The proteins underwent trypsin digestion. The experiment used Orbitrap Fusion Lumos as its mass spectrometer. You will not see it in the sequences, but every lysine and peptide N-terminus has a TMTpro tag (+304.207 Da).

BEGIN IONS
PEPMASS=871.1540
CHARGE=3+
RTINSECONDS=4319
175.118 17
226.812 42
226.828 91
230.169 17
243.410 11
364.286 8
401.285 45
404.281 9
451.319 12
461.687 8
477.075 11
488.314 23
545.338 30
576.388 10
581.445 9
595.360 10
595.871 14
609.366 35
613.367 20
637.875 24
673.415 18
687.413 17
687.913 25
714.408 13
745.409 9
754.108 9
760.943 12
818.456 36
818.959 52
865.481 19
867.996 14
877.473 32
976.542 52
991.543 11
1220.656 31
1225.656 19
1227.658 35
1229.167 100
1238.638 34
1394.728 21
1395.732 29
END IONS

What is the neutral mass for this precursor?
2610.440 Da, the result of (m/z minus 1.00728) times 3.

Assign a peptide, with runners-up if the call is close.
- KTHNQGVFDVYTPDILR: secure, 99%

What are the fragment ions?
* 175.12 = y1
* 401.29 = y3
* 613.37 = y5
* 714.41 = y6
* 877.47 = y7
* 976.54 = y8
* 1238.64 = y10
* 1394.73 = y12
* 488.31 = b3++
* 545.34 = b4++
* 609.37 = b5++
* 637.88 = b6++
* 687.41 = b7++
* 760.94 = b8++
* 818.46 = b9++
* 868.00 = b10++
* 595.36 = y5-H2O
* 991.54 = b12-NH3++
* 865.48 = p-NH3+++
* 687.91 = b7++ isotope
* 818.96 = b9++ isotope
* 1395.73 = y12 isotope

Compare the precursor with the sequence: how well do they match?
Calc. m/z 871.1544, error -0.5 ppm.

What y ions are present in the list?
y1, y3, y5, y6, y7, y8, y10 and y12.

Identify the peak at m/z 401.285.
The ion y3 gives the peak at m/z 401.285; it corresponds to the last 3 residues (ILR), charge 1+.